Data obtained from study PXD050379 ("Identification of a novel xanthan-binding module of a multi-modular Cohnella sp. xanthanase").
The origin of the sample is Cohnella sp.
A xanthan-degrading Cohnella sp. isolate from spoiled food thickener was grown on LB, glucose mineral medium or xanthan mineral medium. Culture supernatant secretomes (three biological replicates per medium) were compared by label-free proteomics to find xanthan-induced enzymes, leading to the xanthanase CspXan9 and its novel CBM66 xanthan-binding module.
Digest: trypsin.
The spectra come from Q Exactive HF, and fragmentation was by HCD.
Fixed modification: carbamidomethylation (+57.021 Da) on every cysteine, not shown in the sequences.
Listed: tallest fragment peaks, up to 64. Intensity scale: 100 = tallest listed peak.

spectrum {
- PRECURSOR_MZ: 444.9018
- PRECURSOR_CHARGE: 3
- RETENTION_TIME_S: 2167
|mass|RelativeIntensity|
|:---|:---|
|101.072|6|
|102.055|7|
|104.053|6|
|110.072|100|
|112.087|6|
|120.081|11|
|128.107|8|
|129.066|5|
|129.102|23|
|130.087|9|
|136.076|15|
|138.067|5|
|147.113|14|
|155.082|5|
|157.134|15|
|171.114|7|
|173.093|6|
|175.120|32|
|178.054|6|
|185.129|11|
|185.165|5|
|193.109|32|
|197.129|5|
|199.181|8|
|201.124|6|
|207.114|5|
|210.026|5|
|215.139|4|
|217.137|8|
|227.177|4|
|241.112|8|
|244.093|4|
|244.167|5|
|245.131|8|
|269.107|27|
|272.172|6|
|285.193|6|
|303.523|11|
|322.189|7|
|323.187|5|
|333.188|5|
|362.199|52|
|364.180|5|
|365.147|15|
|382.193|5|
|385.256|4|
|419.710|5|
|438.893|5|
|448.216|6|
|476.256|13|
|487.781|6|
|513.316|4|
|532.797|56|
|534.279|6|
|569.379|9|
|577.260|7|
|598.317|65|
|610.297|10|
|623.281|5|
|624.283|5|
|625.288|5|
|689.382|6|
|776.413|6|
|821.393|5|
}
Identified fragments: {"175.12": "y1 +R", "362.20": "y6++", "419.71": "y7++ +D", "476.26": "y8++ +I", "532.80": "y9++ +L", "598.32": "y10++ +M", "269.11": "b2 +HM", "382.19": "b3 +L", "610.30": "b5 +ID", "534.28": "y4-NH3", "821.39": "y7-NH3", "364.18": "b3-H2O", "241.11": "a2", "438.89": "parent-H2O+++", "155.08": "int AT-H2O", "173.09": "int AT", "199.18": "int LI-CO", "217.14": "int ML-CO", "227.18": "int LI", "245.13": "int ML", "104.05": "imm(M)", "110.07": "imm(H)", "112.09": "imm(R-NH3)", "136.08": "imm(Y)"}
Best hit: HMLIDATYGRR, very high
Modified residues: none; Share of listed intensity explained: 59%; Bond coverage: 6 of 10; Precursor neutral mass: 1331.684 Da